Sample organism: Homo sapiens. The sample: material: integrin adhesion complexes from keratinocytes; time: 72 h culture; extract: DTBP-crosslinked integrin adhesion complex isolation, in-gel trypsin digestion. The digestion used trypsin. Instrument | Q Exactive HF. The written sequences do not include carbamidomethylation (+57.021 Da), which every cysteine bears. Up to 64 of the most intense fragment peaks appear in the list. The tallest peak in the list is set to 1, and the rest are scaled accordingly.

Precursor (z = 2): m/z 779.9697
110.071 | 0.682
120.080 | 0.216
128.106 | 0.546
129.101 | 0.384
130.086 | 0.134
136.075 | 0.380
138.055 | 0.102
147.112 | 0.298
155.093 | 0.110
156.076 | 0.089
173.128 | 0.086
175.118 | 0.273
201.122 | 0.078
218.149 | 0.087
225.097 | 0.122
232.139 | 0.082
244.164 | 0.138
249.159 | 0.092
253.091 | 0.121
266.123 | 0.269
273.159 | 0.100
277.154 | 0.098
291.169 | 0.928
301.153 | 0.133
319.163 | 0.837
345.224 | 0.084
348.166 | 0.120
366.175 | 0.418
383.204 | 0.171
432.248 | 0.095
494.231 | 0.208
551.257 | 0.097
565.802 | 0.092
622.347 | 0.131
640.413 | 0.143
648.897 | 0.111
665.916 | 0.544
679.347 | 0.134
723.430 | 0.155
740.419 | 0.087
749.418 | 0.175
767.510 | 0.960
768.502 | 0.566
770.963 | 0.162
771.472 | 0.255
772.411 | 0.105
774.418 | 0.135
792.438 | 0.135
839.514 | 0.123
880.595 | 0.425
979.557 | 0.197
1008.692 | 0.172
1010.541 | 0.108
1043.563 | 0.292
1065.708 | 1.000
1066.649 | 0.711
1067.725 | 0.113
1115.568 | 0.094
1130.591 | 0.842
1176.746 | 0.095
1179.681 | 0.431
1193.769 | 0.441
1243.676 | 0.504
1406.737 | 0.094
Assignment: IDHQGKLPVLLLGR, good, 90%
PTMs: none; Chemical formula: C71H123N21O18; Precursor error: -6.8 ppm; Protein's organism: Homo sapiens; Neutral mass: 1557.925 Da; Order not fixed by the main ion series: P8-L11
Fragment ions:
110.071 → H immonium
175.118 → y1
201.122 → a2
232.139 → y2
345.224 → y3
348.166 → b3-H2O
366.175 → b3
494.231 → b4
551.257 → b5
665.916 → y12^2
679.347 → b6
723.430 → y13^2
767.510 → y7
770.963 → precursor-H2O^2
774.418 → b7-H2O
792.438 → b7
880.595 → y8
1008.692 → y9
1065.708 → y10
1176.746 → y11-NH3
1193.769 → y11